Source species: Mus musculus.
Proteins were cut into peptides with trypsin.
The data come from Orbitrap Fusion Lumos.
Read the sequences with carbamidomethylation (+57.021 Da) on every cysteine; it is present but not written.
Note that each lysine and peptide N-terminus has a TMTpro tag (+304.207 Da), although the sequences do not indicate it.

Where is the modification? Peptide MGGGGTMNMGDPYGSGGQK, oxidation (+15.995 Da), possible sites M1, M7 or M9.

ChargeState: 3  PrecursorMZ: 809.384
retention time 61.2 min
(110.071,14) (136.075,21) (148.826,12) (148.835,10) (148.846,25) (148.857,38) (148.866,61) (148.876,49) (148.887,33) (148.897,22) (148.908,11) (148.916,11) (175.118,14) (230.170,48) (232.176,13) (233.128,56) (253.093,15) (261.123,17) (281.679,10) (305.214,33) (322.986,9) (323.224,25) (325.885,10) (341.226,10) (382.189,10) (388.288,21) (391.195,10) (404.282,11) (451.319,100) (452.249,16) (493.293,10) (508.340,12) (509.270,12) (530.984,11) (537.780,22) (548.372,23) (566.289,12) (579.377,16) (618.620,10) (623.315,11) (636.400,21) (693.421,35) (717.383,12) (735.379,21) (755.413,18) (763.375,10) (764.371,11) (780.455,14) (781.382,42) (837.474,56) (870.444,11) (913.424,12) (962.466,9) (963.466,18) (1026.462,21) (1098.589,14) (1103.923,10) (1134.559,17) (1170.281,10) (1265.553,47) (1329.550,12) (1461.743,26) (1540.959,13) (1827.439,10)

It is on M1, making the peptide M[Oxidation]GGGGTMNMGDPYGSGGQK. The ions b(1) at 452.249, b(2) at 509.270 and b(6) at 781.382 fit M1 and not M7. Agreement with b(1) at 452.249, b(6) at 781.382 and b(8) at 1026.462 is found for M1 but not for M9.

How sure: very high
Fragment matches: 451.319 -> y(1), 579.377 -> y(2), 636.400 -> y(3), 693.421 -> y(4), 780.455 -> y(5), 837.474 -> y(6), 452.249 -> b(1), 509.270 -> b(2), 566.289 -> b(3), 623.315 -> b(4), 781.382 -> b(6), 1026.462 -> b(8), 1329.550 -> b(11), 281.679 -> y(2)-NH3++, 717.383 -> b(6)-CH4SO, 763.375 -> b(6)-H2O, 962.466 -> b(8)-CH4SO, 1265.553 -> b(11)-CH4SO, 136.075 -> immonium Y, 305.214 -> tag ion